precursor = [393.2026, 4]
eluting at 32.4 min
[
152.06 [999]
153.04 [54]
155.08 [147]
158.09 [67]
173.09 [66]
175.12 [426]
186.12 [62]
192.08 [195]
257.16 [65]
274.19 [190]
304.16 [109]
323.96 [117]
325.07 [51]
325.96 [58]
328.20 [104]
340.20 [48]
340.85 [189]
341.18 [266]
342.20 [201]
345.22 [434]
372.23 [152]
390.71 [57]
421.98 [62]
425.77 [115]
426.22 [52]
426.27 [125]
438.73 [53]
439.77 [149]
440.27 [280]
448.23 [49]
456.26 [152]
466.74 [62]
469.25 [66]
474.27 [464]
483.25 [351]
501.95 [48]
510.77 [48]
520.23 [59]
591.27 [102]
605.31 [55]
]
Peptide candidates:
1. GGAHRDKTAAMEAVR: 0.90
Modified residues: none; Mass error: -1.8 ppm; Intensity explained: 38%; Backbone bonds with an ion: 5 of 14; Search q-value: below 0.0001; Observed mass: 1568.781 Da; Order not fixed by the main ion series: G1-A10
Ions assigned:
a3 158.09
y1 175.12
y2-NH3 257.16
y2 274.19
y3 345.22
int(KTAA) 372.23
b9-H2O²⁺ 438.73
y4-H2O 456.26
y4 474.27
b10²⁺ 483.25
y5 605.31

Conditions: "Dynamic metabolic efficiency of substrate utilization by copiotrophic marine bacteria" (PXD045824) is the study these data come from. Organisms in this study: Alteromonas macleodii and Ruegeria pomeroyi DSS-3. The sample: strain: DSS-3; material: cells; medium: glucose + acetate. The digestion used trypsin. Acquisition instrument: Orbitrap Fusion.